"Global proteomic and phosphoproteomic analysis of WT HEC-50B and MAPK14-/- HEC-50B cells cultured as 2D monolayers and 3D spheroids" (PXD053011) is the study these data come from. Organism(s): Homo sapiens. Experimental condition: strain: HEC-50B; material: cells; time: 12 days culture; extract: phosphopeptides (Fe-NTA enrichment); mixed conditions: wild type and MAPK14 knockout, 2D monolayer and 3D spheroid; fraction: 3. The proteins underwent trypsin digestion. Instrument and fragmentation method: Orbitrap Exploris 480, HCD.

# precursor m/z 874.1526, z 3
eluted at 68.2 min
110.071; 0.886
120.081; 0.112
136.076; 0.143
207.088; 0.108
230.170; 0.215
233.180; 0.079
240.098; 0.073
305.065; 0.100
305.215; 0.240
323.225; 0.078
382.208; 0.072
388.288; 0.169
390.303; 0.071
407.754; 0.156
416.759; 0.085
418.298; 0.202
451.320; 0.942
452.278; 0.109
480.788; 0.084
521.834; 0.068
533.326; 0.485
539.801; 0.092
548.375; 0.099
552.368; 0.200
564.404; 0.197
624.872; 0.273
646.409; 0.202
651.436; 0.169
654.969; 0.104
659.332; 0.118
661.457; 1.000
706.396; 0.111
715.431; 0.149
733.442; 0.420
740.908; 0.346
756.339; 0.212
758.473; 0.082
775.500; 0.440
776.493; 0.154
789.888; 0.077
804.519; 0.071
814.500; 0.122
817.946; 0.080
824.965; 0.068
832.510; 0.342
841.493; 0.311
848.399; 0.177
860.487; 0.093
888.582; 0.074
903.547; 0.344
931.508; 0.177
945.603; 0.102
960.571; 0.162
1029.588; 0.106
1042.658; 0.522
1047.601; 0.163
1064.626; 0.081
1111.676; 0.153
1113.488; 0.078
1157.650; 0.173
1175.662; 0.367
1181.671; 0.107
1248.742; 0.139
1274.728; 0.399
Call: (tmtpro)-LDISVAGSQVHS(ph)PGINPLK(tmtpro), near certain, 99%
Modified residues: a TMTpro tag on the N-terminus, phosphorylation on S12 and a TMTpro tag on K19
Calculated mass: 2619.4282 Da
Matched intensity: 76%
Bond coverage: 18 of 18
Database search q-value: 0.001
Species: Homo sapiens
Residues whose order the peaks leave open: none
Fragment assignments: 110.071 is immonium H, 305.065 is int HS(ph), 305.215 is intact tag, 382.208 is int PGIN, 390.303 is a_1, 418.298 is b_1, 451.320 is y_1, 521.834 is y_7^2+, 533.326 is b_2, 564.404 is y_2, 624.872 is y_9-98^2+, 646.409 is b_3, 661.457 is y_3, 706.396 is b_11^2+, 715.431 is b_4-18, 733.442 is b_4, 740.908 is b_12-98^2+, 758.473 is y_4-17, 775.500 is y_4, 804.519 is a_5, 814.500 is b_5-18, 817.946 is b_14-98^2+, 832.510 is b_5, 841.493 is precursor-98^3+, 888.582 is y_5, 903.547 is b_6, 931.508 is b_16-98^2+, 945.603 is y_6, 960.571 is b_7, 1029.588 is b_8-18, 1042.658 is y_7, 1047.601 is b_8, 1111.676 is y_8-98, 1157.650 is b_9-18, 1175.662 is b_9, 1248.742 is y_9-98, 1274.728 is b_10